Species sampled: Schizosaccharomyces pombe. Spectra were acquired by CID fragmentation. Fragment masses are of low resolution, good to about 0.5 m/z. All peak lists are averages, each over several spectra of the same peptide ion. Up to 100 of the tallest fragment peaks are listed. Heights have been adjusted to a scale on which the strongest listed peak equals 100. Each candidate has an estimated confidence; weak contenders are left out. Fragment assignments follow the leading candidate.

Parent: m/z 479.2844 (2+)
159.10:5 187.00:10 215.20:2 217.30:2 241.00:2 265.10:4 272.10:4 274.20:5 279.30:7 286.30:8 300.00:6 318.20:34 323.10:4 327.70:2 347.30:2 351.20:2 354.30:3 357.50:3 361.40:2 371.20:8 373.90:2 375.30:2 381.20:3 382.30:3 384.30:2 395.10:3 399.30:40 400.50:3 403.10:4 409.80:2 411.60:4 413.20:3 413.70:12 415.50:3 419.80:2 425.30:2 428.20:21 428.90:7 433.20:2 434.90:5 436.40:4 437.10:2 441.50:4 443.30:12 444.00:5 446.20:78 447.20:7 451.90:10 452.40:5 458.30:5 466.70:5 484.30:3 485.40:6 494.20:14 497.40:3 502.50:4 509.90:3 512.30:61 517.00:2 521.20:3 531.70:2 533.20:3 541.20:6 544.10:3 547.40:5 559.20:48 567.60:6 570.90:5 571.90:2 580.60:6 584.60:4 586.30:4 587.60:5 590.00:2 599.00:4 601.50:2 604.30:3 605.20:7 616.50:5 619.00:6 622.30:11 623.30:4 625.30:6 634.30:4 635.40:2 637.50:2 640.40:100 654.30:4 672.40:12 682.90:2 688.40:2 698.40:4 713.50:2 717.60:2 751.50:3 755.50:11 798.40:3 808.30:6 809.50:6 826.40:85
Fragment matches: 318.20 y3 +DAL, 446.20 y4 +Q, 559.20 y5 +L, 672.40 y6 +L, 286.30 b3 +TAL, 399.30 b4 +L, 512.30 b5 +L, 640.40 b6 +Q, 755.50 b7 +D, 826.40 b8 +A, 428.20 y4-H2O, 494.20 b5-H2O, 622.30 b6-H2O, 447.20 y4 isotope
ID: TALLLQDAL
Confidence: firm
Elemental formula: C43H76N10O14; Calculated monoisotopic mass: 956.5542 Da; Organism: Schizosaccharomyces pombe; Stretches of unproven order: T1-L3